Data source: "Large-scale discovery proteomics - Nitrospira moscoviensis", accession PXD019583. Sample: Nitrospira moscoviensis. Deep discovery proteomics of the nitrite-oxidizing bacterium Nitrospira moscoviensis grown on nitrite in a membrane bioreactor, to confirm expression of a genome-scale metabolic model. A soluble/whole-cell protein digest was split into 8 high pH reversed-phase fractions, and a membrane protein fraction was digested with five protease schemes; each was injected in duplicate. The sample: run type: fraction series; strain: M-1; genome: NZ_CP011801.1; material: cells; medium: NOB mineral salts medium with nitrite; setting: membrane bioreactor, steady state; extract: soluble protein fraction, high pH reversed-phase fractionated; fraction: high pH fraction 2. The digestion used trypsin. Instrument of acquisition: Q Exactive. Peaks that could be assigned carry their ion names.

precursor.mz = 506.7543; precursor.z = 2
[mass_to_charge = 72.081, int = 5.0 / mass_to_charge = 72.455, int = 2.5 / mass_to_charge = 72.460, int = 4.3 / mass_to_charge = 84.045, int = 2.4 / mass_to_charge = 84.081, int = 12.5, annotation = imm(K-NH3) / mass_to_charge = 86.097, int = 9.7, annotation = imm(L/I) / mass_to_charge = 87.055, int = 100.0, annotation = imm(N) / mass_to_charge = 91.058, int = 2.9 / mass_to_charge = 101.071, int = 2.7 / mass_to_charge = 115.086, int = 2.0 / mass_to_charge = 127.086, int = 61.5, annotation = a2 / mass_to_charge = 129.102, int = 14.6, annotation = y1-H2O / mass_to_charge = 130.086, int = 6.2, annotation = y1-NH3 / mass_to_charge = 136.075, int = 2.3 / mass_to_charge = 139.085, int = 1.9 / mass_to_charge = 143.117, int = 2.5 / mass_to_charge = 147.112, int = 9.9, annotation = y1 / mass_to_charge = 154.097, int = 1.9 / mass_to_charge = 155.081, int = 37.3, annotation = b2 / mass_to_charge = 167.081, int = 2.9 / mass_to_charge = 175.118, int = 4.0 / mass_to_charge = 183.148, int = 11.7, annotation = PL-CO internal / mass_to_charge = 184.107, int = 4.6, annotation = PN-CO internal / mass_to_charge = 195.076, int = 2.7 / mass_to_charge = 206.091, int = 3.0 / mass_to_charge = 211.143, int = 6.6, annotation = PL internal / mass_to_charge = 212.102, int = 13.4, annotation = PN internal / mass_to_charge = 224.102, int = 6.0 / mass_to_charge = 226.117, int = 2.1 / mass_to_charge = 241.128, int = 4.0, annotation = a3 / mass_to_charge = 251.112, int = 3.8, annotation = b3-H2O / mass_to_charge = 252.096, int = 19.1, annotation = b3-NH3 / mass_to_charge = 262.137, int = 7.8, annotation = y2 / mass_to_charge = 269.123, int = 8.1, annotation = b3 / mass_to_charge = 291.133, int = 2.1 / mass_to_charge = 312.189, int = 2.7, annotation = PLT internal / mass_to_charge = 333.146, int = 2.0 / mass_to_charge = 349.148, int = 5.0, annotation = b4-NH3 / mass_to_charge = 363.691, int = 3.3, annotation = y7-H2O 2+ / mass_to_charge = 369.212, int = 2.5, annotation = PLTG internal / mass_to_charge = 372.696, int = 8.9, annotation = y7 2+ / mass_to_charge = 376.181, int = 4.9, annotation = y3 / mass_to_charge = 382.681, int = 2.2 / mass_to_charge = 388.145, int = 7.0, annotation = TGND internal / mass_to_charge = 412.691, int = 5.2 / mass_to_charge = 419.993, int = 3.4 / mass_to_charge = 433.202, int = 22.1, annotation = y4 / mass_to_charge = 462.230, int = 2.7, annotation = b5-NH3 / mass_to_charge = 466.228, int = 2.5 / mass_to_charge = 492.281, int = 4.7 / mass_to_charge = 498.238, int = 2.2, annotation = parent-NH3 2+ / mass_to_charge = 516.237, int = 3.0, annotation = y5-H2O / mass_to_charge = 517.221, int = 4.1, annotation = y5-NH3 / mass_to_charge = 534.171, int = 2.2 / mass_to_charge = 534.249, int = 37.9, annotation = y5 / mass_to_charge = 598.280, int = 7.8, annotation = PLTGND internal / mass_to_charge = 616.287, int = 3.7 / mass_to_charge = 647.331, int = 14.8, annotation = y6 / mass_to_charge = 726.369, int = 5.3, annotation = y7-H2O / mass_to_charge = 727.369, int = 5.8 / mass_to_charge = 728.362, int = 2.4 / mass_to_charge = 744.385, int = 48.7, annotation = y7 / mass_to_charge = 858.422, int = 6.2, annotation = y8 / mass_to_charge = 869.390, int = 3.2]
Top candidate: GPNPLTGNDK
P(correct): 99%
Elemental formula: C42H69N13O16; Theoretical neutral mass: 1011.4985 Da; Intensity explained: 85%; Protein match: YncE family protein (NITMOv2_4499, A0A0K2GIT7); Position in protein: 352-361; Protein's organism: Nitrospira moscoviensis; Residues the ladder does not order: G1-P2